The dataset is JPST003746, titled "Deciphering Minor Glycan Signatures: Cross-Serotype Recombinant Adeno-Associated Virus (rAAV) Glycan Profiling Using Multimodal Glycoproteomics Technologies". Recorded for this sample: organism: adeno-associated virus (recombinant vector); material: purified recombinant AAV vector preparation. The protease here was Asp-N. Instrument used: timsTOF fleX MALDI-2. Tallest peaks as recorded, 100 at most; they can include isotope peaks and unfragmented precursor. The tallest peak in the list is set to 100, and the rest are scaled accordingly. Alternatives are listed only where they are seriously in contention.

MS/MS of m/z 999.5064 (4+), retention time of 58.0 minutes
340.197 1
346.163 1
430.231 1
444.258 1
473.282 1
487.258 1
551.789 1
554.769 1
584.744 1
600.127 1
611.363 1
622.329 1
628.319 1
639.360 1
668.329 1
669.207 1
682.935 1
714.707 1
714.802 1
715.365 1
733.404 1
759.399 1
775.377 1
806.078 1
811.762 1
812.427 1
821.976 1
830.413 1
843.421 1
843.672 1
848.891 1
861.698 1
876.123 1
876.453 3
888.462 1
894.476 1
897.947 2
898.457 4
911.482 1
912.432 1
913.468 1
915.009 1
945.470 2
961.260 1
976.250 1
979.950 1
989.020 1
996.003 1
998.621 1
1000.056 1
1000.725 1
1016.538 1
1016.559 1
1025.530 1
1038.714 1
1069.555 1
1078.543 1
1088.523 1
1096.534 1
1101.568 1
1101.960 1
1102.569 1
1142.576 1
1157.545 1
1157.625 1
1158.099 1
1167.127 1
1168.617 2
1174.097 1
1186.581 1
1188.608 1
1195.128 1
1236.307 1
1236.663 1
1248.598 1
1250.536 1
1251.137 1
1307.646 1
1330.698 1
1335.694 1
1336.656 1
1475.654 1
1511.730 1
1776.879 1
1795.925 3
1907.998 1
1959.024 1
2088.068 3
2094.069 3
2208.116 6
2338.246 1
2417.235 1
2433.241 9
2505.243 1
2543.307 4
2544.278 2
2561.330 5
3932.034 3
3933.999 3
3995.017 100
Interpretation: DLLFSRGSPAGM[+15.9949]SVQPKNWLPGPC[+45.9877]YRQQRVSKTKT (confidence 90%)
Precursor neutral mass: 3993.996 Da
Ions assigned:
3995.02: prec
2433.24: y20
2208.12: y18
2561.33: y21
2543.31: y21-H2O
2094.07: y17
876.45: b8
2088.07: b19
897.95: y15++
2544.28: y21-NH3
1168.62: y19++
1776.88: y15-H2O
1908.00: y16
1101.57: b11
1102.57: b11 isotope
1248.60: b12
830.41: b16++
1330.70: y22++
340.20: int(PKN)
639.36: int(PKNWL)
668.33: b13++
487.26: b9++
1069.56: y28+++
715.37: b6-NH3
811.76: y20+++
894.48: b17++